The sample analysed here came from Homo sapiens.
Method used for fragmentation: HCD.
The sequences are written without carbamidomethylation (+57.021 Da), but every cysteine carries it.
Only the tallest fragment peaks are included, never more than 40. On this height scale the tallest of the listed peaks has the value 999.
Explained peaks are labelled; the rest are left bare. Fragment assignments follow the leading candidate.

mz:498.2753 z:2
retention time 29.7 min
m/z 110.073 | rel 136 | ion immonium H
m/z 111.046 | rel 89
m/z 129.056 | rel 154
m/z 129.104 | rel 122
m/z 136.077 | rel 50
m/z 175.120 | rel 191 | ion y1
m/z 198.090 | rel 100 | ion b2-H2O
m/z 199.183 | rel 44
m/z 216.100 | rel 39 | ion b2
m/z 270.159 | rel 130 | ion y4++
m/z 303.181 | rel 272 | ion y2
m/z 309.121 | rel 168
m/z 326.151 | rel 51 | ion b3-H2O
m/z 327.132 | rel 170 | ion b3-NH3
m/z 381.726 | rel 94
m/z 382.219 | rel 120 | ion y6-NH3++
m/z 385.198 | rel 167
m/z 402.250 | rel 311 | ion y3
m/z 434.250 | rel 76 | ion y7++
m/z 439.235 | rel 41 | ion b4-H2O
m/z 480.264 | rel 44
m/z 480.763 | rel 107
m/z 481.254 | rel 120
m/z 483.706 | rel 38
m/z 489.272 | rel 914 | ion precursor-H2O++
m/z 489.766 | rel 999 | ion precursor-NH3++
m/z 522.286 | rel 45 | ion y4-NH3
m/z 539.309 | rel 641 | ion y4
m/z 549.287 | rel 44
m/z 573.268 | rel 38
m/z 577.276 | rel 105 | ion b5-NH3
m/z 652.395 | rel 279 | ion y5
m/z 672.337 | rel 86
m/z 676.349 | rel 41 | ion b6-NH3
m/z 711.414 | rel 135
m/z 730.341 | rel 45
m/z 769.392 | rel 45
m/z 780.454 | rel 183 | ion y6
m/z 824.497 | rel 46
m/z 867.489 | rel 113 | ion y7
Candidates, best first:
1. QSQIHVQR [99%]
Theoretical neutral mass: 994.5308 Da
Cleavages seen: 7 of 7
Protein's organism: Homo sapiens
Residues whose order the peaks leave open: none